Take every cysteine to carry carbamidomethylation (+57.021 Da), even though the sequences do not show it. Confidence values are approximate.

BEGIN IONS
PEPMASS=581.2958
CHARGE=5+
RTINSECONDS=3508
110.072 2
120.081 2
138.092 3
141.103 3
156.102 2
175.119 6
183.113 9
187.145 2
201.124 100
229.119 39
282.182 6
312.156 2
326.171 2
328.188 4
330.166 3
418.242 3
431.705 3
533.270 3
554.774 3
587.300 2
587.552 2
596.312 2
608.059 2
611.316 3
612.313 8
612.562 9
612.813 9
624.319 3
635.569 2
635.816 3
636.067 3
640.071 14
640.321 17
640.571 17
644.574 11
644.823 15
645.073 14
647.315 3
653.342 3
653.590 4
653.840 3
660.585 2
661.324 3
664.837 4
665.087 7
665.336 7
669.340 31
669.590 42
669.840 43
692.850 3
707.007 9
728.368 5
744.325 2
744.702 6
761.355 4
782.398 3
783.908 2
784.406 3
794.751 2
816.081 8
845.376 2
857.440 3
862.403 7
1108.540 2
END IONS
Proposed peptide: DLVETLLHEM[Oxidation]IHAYLFVTNNDKDR - 0.99
PTMs: oxidation on M10
Elemental formula: C128H200N34O41S
Monoisotopic mass: 2901.4331 Da
Bond coverage: 17 of 23
Stretches of unproven order: D1-L2, E9-H12, F16-V17, K22-D23
Ions assigned: Imm-H at 110.072; Imm-F at 120.081; y1 at 175.119; a2 at 201.124; b2 at 229.119; int(VET-H2O) at 312.156; b3 at 328.188; int(VET) at 330.166; y3 at 418.242; y7 2+ at 431.705; y4 at 533.270; y9 2+ at 554.774; y10 2+ at 611.316; y5 at 647.315; y16 3+ at 661.324; y11 2+ at 692.850; y17 3+ at 707.007; y12 2+ at 728.368; y6-NH3 at 744.325; y18 3+ at 744.702; y6 at 761.355; y19 3+ at 782.398; y20 3+ at 816.081; y7-NH3 at 845.376; y7 at 862.403; y9 at 1108.540

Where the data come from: The sample was obtained from Homo sapiens. Proteins were digested with trypsin. Method used for fragmentation: HCD.